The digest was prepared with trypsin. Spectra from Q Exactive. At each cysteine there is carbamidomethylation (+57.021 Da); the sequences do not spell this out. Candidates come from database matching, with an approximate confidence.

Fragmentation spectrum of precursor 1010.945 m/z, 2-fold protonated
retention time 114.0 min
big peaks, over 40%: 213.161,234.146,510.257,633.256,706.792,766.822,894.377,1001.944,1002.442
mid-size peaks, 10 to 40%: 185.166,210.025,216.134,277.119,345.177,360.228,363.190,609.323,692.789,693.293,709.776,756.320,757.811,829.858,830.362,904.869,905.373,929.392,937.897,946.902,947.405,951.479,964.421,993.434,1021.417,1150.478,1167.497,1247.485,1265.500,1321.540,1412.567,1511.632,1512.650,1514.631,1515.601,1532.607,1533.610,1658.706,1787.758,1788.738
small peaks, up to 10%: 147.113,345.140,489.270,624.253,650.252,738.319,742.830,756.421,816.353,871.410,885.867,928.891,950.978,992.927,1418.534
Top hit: IVFEPNPEGEDFVFESK with a calcium ion in place of two protons (+37.947 Da); the site is not settled (confidence 45%); or LVFEPNPEGEDFVFESK with a calcium ion in place of two protons (+37.947 Da); the site is not settled (confidence 45%)
Matched peaks, assuming the first: 147.113 [y1]; 185.166 [a2]; 213.161 [b2]; 216.134 [y2-H2O]; 234.146 [y2]; 277.119 [FE internal]; 345.177 [y3-H2O]; 360.228 [b3]; 363.190 [y3]; 489.270 [b4]; 510.257 [y4]; 609.323 [y5]; 709.776 [y12-NH3 2+]; 757.811 [y13-H2O 2+]; 766.822 [y13 2+]; 871.410 [y7]; 904.869 [y15 2+]; 905.373 [y15 2+ iso1]; 964.421 [b8]; 993.434 [a9]; 1001.944 [prec-H2O 2+]; 1002.442 [prec-NH3 2+]; 1021.417 [b9]; 1150.478 [b10]; 1247.485 [b11-H2O]; 1265.500 [b11]; 1321.540 [y11]; 1412.567 [b12]; 1418.534 [y12-NH3]; 1511.632 [b13]; 1514.631 [y13-H2O]; 1515.601 [y13-NH3]; 1532.607 [y13]; 1533.610 [y13 iso1]; 1658.706 [b14]; 1787.758 [b15]